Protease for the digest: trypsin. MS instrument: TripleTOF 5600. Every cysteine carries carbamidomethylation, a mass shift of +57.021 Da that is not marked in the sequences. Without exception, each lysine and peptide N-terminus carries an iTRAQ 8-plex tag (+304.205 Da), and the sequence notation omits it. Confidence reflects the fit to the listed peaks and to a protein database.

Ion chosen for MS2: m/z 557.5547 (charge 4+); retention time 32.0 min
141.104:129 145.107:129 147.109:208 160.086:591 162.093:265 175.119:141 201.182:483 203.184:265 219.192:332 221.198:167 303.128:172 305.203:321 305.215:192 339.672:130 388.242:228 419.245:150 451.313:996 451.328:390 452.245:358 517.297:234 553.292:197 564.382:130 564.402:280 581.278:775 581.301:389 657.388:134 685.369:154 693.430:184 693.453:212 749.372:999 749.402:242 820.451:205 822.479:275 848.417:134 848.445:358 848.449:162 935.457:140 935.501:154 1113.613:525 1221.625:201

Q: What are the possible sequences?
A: M(+15.99)EPAVSSQAAIEELK
Confidence in the match: almost certain
Could also be: none

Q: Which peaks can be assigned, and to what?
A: {"internal SSQ": 303.128, "whole tag": 305.215, "y1+": 451.313, "b1+": 452.245, "precursor-NH3++++": 553.292, "y2+": 564.402, "b2+": 581.301, "y3+": 693.453, "b4+": 749.372, "a5+": 820.451, "y4+": 822.479, "b5+": 848.449, "b9+": 1221.625}

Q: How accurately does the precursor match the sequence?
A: The calculated m/z equals 557.5580; accordingly, the error equals -5.8 ppm.